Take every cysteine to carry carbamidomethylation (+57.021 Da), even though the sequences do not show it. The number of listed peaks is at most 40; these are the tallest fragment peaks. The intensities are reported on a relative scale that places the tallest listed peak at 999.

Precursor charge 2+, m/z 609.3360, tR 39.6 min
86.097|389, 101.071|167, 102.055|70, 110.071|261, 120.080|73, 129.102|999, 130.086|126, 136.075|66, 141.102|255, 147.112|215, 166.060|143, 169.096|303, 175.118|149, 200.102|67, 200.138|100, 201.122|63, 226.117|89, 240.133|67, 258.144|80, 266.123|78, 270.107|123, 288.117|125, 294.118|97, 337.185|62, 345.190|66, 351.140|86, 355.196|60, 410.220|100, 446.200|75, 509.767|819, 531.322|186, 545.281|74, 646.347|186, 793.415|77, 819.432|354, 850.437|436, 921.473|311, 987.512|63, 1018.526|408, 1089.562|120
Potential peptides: {"KAPAGFDSVVAR": 0.99}
Formula: C54H88N16O16; Calculated mass: 1216.6564 Da; Matched intensity: 41%; Source protein: Poly [ADP-ribose] polymerase (PARP3, A0A671UE98); Species: Sparus aurata
Fragment ions:
  175.118 y1+
  531.322 y5+
  646.347 y6+
  793.415 y7+
  850.437 y8+
  921.473 y9+
  1018.526 y10+
  509.767 y10++
  1089.562 y11+
  545.281 y11++
  200.138 b2+
  226.117 internal PAG
  240.133 internal APA
  120.080 immonium F

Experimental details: The sample was prepared from Sparus aurata. Digestion was done with trypsin. These spectra were measured on Q Exactive.